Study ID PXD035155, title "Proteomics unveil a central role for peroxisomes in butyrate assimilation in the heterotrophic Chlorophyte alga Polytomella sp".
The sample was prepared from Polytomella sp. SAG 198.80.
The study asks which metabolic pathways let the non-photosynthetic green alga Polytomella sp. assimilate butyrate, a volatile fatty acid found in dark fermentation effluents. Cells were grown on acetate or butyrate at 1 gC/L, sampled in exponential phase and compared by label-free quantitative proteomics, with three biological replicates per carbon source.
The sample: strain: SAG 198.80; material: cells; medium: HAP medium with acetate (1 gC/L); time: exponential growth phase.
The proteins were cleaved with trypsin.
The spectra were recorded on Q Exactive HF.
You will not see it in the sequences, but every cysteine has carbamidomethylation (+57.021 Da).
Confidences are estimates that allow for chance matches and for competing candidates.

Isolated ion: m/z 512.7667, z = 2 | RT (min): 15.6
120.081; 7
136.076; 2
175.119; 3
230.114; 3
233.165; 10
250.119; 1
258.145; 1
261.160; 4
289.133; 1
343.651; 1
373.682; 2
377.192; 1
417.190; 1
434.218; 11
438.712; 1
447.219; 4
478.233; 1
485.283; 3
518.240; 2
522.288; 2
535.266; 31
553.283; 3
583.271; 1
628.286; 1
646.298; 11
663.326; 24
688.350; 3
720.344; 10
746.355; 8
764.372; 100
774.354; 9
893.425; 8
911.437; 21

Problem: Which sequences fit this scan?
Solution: LFTQTGAMR
Estimated probability: 99%

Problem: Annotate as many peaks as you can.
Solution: 764.372 = y7 | 535.266 = y5 | 663.326 = y6 | 911.437 = y8 | 646.298 = y6-17 | 434.218 = y4 | 233.165 = a2 | 746.355 = y7-18 | 893.425 = y8-18 | 120.081 = immonium F | 261.160 = b2 | 447.219 = y8-18^2 | 175.119 = y1 | 230.114 = int TQ | 518.240 = y5-17 | 373.682 = y7-18^2 | 289.133 = y2-17 | 478.233 = int FTQT | 417.190 = y4-17

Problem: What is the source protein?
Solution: ATP synthase subunit alpha (PPAR00522_LOCUS16928, A0A7S0V9Y1, Polytomella parva), residues 275 to 283.